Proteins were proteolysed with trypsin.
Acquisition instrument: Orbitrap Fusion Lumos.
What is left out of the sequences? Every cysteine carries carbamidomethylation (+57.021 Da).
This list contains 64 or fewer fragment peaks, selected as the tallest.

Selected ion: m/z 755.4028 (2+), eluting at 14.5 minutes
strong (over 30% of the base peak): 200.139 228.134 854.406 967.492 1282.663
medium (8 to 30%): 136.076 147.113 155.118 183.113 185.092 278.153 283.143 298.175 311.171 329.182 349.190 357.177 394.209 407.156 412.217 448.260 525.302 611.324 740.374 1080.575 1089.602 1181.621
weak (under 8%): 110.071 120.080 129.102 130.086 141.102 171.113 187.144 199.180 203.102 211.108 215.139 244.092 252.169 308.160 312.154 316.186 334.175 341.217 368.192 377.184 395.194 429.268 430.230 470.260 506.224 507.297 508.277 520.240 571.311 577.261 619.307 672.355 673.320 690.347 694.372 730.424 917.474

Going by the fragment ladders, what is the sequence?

Neutral precursor mass: 1508.791 Da, from m/z 755.4028 at charge 2+.

y series, read from the C-terminus, starting from water plus a proton (19.018):
y1 147.113: +128.095 = K
y2 278.153: +131.040 = M
y3 349.190: +71.037 = A
y4 448.260: +99.070 = V
y5 611.324: +163.064 = Y
y7 854.406: +243.082 = a gap that may be D + Q, or E + N, or G + W (this step gives no order)
y8 967.492: +113.086 = L/I
y9 1080.575: +113.083 = L/I
y10 1181.621: +101.046 = T
y11 1282.663: +101.042 = T
From the last y ion to the whole peptide (MH+): 227.14 = a gap that may be A + R, or L/I + N, or Q + V (this step gives no order)

The b series goes from the N-terminus, and its starting value is a proton (1.007):
b2 228.134: +227.127 = a gap that may be A + R, or L/I + N, or Q + V (this step gives no order)
b3 329.182: +101.048 = T
b4 430.230: +101.048 = T

The steps fix {227.127}TTLL{243.082}YVAMK, where a mass stands for residues that they leave open. L = Leu or Ile.

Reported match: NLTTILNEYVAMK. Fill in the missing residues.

227.127 Da is NL, whose residues add up to 227.127.
243.082 Da is NE, whose residues add up to 243.086.
The peptide's calculated mass is 1508.791 Da.

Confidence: 99%
Fragment annotation:
- 147.113: y1
- 278.153: y2
- 349.190: y3
- 448.260: y4
- 611.324: y5
- 854.406: y7
- 967.492: y8
- 1080.575: y9
- 1181.621: y10
- 1282.663: y11
- 228.134: b2
- 329.182: b3
- 430.230: b4
- 129.102: y1-H2O
- 130.086: y1-NH3
- 211.108: b2-NH3
- 311.171: b3-H2O
- 312.154: b3-NH3
- 412.217: b4-H2O
- 525.302: b5-H2O
- 200.139: a2
- 171.113: int VA
- 185.092: int TT-H2O
- 187.144: int LT-CO
- 203.102: int TT
- 215.139: int LT
- 244.092: int NE
- 298.175: int LTT-H2O
- 316.186: int LTT
- 334.175: int YVA
- 341.217: int ILN
- 357.177: int LNE
- 407.156: int NEY
- 429.268: int LTTI
- 470.260: int ILNE
- 506.224: int NEYV
- 520.240: int LNEY
- 136.076: immonium Y